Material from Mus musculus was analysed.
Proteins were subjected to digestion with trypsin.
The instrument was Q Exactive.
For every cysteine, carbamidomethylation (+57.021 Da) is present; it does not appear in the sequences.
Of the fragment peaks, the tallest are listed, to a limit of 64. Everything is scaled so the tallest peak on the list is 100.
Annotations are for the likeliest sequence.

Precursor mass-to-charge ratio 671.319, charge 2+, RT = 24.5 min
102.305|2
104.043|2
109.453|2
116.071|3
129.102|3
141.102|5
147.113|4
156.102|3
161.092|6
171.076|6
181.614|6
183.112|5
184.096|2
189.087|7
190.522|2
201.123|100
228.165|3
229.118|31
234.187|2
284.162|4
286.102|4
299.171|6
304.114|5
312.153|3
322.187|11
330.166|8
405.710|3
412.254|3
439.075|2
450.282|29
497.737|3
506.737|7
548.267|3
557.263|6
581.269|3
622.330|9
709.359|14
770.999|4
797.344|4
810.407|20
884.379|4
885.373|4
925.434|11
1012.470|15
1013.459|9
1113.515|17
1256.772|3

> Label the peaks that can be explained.
129.10  y1-H2O
147.11  y1
161.09  internal TS-CO
171.08  internal TS-H2O
189.09  internal TS
201.12  a2
229.12  b2
286.10  internal TSD-H2O
304.11  internal TSD
312.15  b3-H2O
330.17  b3
405.71  y7²⁺
450.28  y3
497.74  y9-H2O²⁺
506.74  y9²⁺
557.26  y10²⁺
622.33  y5
709.36  y6
810.41  y7
925.43  y8
1012.47  y9
1113.52  y10

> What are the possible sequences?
{"DITSDTSGDFRK": "very high"}

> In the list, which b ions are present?
b2 and b3.

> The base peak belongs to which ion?
m/z 201.123 is a2: the first 2 residues (DI), charge 1+, minus CO.

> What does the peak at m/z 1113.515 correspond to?
The peak at m/z 1113.515 belongs to y10, i.e. the last 10 residues (TSDTSGDFRK), charge 1+.

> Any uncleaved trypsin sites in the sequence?
Yes, 1: after R11.